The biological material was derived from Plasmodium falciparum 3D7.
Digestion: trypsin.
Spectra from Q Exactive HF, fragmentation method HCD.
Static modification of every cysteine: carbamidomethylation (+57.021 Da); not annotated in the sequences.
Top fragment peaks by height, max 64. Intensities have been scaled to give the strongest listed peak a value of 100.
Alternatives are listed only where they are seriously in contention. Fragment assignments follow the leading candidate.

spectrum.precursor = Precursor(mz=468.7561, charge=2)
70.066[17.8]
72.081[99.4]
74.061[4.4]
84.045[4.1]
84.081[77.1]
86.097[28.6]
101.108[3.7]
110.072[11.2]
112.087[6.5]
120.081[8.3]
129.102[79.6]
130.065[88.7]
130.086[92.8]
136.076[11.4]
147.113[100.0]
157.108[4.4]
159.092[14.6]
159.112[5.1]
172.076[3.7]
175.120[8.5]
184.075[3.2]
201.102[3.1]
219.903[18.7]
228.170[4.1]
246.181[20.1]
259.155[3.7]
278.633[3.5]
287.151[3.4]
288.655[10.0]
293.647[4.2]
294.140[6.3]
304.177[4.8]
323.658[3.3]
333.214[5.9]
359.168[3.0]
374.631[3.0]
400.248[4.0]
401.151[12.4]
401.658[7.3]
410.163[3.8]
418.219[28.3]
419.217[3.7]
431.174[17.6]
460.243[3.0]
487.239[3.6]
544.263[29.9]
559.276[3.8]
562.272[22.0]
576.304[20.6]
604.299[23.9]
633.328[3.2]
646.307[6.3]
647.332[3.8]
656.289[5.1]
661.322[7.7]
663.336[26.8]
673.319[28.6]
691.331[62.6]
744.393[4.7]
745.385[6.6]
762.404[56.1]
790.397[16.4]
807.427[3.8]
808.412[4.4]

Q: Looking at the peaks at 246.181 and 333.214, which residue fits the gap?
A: The residue matching the gap of 87.033 is serine (S), residue mass 87.032.

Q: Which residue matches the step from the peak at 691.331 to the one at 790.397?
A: The interval measures 99.066 and matches valine (V), residue mass 99.068.

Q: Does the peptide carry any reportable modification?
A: Negative.

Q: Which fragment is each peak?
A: y1 147.113; y2 246.181; y3 333.214; b2 304.177; b3 418.219; b4 604.299; b5 691.331; b6 790.397; y1-H2O 129.102; y1-NH3 130.086; y2-H2O 228.170; b2-NH3 287.151; b4-H2O++ 293.647; b4-NH3++ 294.140; b5-H2O 673.319; a4 576.304; a5 663.336; a6 762.404; parent-NH3++ 460.243; immonium V 72.081; immonium K-NH3 84.081; immonium K 101.108; immonium R-NH3 112.087; immonium F 120.081; immonium W 159.092

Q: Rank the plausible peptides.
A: RFNWSVK (99%)